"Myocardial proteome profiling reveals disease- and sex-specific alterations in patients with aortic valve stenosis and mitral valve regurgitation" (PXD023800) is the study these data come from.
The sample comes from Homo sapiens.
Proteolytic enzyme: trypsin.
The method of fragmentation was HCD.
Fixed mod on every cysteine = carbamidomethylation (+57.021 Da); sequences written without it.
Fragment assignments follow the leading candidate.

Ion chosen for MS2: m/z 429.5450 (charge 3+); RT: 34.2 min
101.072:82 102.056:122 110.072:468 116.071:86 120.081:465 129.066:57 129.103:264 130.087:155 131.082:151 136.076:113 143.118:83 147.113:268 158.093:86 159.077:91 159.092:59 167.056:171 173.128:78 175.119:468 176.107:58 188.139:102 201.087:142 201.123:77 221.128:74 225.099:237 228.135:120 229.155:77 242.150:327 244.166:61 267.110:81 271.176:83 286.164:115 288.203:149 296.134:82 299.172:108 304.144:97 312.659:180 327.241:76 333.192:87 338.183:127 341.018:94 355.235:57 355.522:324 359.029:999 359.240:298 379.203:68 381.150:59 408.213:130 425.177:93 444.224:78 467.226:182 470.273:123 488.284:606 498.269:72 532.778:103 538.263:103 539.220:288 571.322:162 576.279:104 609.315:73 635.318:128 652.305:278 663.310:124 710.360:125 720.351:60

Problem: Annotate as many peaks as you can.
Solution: 175.12 y1 +R | 288.20 y2 +I | 359.24 y3 +A | 488.28 y4 +E | 635.32 y5 +M[Oxidation] | 159.08 b2 +SA | 296.13 b3 +H | 425.18 b4 +E | 539.22 b5 +N | 652.31 b6 +L | 158.09 y1-17 | 271.18 y2-17 | 470.27 y4-18 | 571.32 y5-64 | 131.08 a2 | 408.21 p-64^3 | 381.15 int(HEN) | 102.06 immonium E | 110.07 immonium H

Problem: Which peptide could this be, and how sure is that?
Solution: SAHENLM[Oxidation]EAIR
Estimated probability: 0.99

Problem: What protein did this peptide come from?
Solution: Leiomodin-2 (LMOD2, Q6P5Q4), residues 520 to 530.

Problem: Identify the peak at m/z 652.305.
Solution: You are looking at b6 at m/z 652.305, which corresponds to the first 6 residues (SAHENL), charge 1+.

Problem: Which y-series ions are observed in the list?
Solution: y1, y2, y3, y4 and y5.

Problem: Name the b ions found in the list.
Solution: b2, b3, b4, b5 and b6.